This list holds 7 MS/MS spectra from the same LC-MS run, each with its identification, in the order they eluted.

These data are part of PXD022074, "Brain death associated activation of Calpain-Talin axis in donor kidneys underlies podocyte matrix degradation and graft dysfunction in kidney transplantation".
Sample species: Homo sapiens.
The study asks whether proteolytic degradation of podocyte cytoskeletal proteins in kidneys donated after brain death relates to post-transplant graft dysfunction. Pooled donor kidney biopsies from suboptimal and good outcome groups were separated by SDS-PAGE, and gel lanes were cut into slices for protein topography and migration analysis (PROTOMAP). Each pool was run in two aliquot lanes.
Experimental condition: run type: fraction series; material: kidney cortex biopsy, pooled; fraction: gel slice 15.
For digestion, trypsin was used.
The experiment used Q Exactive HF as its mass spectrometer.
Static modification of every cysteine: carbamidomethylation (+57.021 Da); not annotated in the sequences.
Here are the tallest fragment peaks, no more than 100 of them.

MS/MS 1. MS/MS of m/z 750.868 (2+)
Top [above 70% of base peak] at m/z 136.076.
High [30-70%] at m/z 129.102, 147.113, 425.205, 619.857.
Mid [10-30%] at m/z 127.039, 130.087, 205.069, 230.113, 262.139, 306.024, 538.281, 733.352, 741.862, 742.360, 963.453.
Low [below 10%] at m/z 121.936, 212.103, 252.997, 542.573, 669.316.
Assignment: QTYEQANKIYDK (fairly high)
Chemical formula: C66H101N17O23
Organism: Homo sapiens
Interpreted peaks:
mz,ion
147.113,y1
262.139,y2
425.205,y3
538.281,y4
230.113,b2
963.453,b8
129.102,y1-H2O
130.087,y1-NH3
212.103,b2-H2O
741.862,p-H2O^2
742.360,p-NH3^2
136.076,immonium Y

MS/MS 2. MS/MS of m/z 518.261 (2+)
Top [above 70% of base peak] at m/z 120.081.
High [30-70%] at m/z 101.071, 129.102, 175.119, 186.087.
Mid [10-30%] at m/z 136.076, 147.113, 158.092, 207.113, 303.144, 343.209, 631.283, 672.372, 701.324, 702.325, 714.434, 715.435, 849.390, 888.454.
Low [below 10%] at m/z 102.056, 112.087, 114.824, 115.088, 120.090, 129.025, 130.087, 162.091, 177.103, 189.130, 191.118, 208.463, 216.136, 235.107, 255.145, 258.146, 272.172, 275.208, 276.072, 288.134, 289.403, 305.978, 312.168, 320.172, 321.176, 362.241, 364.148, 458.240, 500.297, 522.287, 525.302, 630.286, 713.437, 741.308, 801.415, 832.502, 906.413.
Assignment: FSEFYSKK (high)
Chemical formula: C50H70N10O14
Organism: Homo sapiens
Interpreted peaks:
mz,ion
147.113,y1
275.208,y2
362.241,y3
525.302,y4
672.372,y5
801.415,y6
888.454,y7
235.107,b2
364.148,b3
129.102,y1-H2O
130.087,y1-NH3
207.113,a2
102.056,immonium E
120.081,immonium F
136.076,immonium Y

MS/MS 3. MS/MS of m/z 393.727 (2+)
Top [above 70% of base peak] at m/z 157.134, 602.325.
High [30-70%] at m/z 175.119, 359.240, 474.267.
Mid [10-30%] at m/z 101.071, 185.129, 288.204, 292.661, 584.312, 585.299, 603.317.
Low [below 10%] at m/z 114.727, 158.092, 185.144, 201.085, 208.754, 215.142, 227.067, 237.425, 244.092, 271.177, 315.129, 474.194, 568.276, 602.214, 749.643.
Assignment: ALQDAIR (high)
Chemical formula: C33H59N11O11
Interpreted peaks:
mz,ion
175.119,y1
288.204,y2
359.240,y3
474.267,y4
602.325,y5
185.129,b2
158.092,y1-NH3
271.177,y2-NH3
584.312,y5-H2O
585.299,y5-NH3
292.661,y5-H2O^2
157.134,a2
244.092,QD internal
315.129,QDA internal
101.071,immonium Q

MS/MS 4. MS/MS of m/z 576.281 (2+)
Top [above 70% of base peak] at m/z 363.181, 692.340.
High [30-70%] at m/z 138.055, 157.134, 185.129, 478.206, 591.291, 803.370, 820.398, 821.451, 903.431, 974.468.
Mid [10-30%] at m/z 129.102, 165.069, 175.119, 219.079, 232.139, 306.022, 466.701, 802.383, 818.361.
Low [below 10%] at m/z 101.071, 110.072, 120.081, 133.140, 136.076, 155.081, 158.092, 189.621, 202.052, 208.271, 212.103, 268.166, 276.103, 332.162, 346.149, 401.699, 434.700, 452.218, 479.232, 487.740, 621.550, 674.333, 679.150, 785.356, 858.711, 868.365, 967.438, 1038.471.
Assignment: IAM[Oxidation]QTLDMGR (high)
Chemical formula: C46H82N14O16S2
Organism: Homo sapiens
Interpreted peaks:
mz,ion
175.119,y1
232.139,y2
363.181,y3
478.206,y4
591.291,y5
692.340,y6
820.398,y7
967.438,y8
1038.471,y9
185.129,b2
332.162,b3
158.092,y1-NH3
674.333,y6-H2O
802.383,y7-H2O
803.370,y7-NH3
401.699,y7-H2O^2
903.431,y8-CH4SO
974.468,y9-CH4SO
268.166,b3-CH4SO
157.134,a2
219.079,AM[Oxidation] internal
276.103,M[Oxidation]Q internal
101.071,immonium Q

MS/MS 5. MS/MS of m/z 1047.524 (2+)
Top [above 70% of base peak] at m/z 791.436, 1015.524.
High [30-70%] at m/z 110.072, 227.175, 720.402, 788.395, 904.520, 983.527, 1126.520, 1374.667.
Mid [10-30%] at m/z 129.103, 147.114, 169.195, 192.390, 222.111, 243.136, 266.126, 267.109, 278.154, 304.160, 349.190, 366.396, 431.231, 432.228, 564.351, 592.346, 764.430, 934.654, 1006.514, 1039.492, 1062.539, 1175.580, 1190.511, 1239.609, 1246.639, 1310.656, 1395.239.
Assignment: LLVEHQAISFM[Oxidation]LAEM[Oxidation]AMK (fairly high)
Chemical formula: C92H152N22O27S3
Organism: Homo sapiens
Interpreted peaks:
mz,ion
147.114,y1
278.154,y2
349.190,y3
1190.511,y10
1374.667,y12
227.175,b2
592.346,b5
720.402,b6
791.436,b7
904.520,b8
129.103,y1-H2O
432.228,y4-CH4SO
1039.492,y9-CH4SO
1126.520,y10-CH4SO
1239.609,y11-CH4SO
1310.656,y12-CH4SO
564.351,a5
1015.524,p-CH4SO^2
266.126,HQ internal
267.109,EH internal
110.072,immonium H

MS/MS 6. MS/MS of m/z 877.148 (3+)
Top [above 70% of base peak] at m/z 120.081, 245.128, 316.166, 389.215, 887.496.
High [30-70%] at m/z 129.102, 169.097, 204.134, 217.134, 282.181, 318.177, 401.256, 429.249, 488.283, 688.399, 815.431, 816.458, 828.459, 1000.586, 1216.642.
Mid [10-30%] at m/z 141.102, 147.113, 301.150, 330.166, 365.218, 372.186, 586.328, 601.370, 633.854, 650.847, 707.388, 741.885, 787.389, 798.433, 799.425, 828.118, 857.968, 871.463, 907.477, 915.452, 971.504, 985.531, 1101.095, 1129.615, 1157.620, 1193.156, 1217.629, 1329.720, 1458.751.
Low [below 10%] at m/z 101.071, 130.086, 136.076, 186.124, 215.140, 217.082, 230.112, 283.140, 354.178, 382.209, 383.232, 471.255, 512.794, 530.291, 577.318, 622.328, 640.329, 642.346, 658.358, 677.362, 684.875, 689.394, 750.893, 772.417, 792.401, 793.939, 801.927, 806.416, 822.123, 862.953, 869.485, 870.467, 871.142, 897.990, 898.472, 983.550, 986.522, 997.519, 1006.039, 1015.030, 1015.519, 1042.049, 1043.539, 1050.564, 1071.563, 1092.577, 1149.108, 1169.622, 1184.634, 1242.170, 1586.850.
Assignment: FPALTQEQKKELSEIAQSIVANGK (high)
Chemical formula: C116H193N31O38
Organism: Homo sapiens
Interpreted peaks:
mz,ion
147.113,y1
204.134,y2
318.177,y3
389.215,y4
488.283,y5
601.370,y6
688.399,y7
816.458,y8
887.496,y9
1000.586,y10
1129.615,y11
1216.642,y12
1329.720,y13
1458.751,y14
1586.850,y15
793.939,y15^2
986.522,y18^2
1050.564,y19^2
1101.095,y20^2
1157.620,y21^2
1193.156,y22^2
828.118,y23^3
245.128,b2
316.166,b3
429.249,b4
530.291,b5
658.358,b6
787.389,b7
915.452,b8
1043.539,b9
586.328,b10^2
650.847,b11^2
707.388,b12^2
750.893,b13^2
815.431,b14^2
907.477,b16^2
971.504,b17^2
1015.030,b18^2
1071.563,b19^2
1242.170,b23^2
129.102,y1-H2O
130.086,y1-NH3
186.124,y2-H2O
301.150,y3-NH3
372.186,y4-NH3
471.255,y5-NH3
798.433,y8-H2O
799.425,y8-NH3
869.485,y9-H2O
870.467,y9-NH3
983.550,y10-NH3
1042.049,y19-NH3^2
1092.577,y20-NH3^2
1149.108,y21-NH3^2
1184.634,y22-NH3^2
577.318,b10-H2O^2
642.346,b11-NH3^2
806.416,b14-H2O^2
862.953,b15-H2O^2
898.472,b16-H2O^2
1006.039,b18-H2O^2
217.134,a2
401.256,a4
871.142,p-H2O^3
871.463,p-NH3^3
141.102,PA-CO internal
169.097,PA internal
215.140,LT internal
217.082,SE internal
230.112,TQ internal
282.181,PAL internal
330.166,ELS internal
640.329,PALTQE internal
101.071,immonium Q
120.081,immonium F
828.459,y23^3 isotope

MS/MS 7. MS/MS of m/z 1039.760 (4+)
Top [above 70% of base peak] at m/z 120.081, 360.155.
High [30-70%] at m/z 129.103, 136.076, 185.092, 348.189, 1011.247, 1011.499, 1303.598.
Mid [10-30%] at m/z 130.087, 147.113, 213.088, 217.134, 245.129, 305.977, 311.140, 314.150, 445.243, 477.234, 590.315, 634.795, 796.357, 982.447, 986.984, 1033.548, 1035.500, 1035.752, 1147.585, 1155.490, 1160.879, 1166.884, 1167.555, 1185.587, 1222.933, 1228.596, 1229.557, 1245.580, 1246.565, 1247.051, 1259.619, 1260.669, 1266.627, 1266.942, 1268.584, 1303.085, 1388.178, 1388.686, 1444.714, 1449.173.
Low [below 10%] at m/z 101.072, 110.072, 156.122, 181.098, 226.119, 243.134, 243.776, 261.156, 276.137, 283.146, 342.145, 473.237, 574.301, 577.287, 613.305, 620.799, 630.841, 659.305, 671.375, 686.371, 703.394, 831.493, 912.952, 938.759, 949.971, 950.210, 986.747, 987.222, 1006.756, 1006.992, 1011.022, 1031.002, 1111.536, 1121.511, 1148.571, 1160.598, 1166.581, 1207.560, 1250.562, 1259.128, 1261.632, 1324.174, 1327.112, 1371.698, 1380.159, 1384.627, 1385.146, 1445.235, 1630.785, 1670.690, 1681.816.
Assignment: DPFIGEHTEEILEEFGFSREEIYQLNSDKIIESNK (high)
Chemical formula: C185H279N45O64
Organism: Homo sapiens
Interpreted peaks:
mz,ion
147.113,y1
261.156,y2
348.189,y3
477.234,y4
590.315,y5
703.394,y6
831.493,y7
1033.548,y9
1147.585,y10
574.301,y10^2
1260.669,y11
630.841,y11^2
1185.587,y20^2
1259.128,y21^2
1388.178,y23^2
1444.714,y24^2
1166.581,y29^3
1228.596,y31^3
949.971,y32^4
213.088,b2
360.155,b3
473.237,b4
659.305,b6
796.357,b7
1155.490,b10
1268.584,b11
634.795,b11^2
1246.565,b21^2
1303.085,b22^2
1384.627,b23^2
129.103,y1-H2O
130.087,y1-NH3
686.371,y6-NH3
1371.698,y12-NH3
1148.571,y19-NH3^2
342.145,b3-H2O
1250.562,b11-H2O
185.092,a2
445.243,a4
1035.500,p-NH3^4
217.134,PF-CO internal
243.134,EI internal
245.129,PF internal
101.072,immonium Q
110.072,immonium H
120.081,immonium F
136.076,immonium Y
1035.752,p-NH3^4 isotope
1259.619,y21^2 isotope
1303.598,b22^2 isotope
1388.686,y23^2 isotope